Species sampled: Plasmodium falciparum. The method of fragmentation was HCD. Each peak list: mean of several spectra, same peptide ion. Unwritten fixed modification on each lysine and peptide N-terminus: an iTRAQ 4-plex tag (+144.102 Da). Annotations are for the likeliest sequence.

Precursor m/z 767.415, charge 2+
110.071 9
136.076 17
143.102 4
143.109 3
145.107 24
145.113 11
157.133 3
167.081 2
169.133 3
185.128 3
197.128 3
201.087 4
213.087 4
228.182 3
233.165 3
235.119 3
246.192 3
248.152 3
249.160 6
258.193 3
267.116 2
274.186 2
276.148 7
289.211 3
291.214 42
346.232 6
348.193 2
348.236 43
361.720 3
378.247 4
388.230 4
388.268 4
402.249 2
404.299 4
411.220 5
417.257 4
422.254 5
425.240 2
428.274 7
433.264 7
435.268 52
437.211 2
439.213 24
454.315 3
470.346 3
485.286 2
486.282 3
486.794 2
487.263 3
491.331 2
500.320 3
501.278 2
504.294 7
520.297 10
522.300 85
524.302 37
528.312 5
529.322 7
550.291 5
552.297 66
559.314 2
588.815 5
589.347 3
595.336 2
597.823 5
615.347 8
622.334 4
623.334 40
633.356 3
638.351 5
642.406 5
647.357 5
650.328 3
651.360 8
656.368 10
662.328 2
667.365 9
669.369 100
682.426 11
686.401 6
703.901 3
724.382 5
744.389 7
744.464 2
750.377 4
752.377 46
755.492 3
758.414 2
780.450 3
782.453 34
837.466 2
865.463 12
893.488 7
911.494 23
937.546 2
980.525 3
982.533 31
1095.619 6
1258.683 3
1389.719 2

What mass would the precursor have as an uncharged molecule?
1532.815 Da, from (m/z − 1.00728) × 2.

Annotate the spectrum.
ion	m/z
y5+	669.37
y4+	522.30
b3+	552.30
y3+	435.27
b5+	752.38
y2+	348.24
y1+	291.21
b4+	623.33
a3+	524.30
y6+	782.45
y8+	982.53
b2+	439.21
intact tag	145.11
y7+	911.49
imm(Y)	136.08
b6+	865.46
y5-H2O+	651.36
b1+	276.15
y4-H2O+	504.29
y7-H2O+	893.49
y9+	1095.62
a5+	724.38
a2+	411.22
internal AE	201.09
y3-H2O+	417.26
internal LA	185.13
a1+	248.15
internal LA-CO	157.13
y10+	1258.68
parent-H2O++	758.41
y1-NH3+	274.19
a6+	837.47
a4+	595.34
internal YLA	348.19

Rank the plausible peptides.
MYLAEIFSSGK - 99%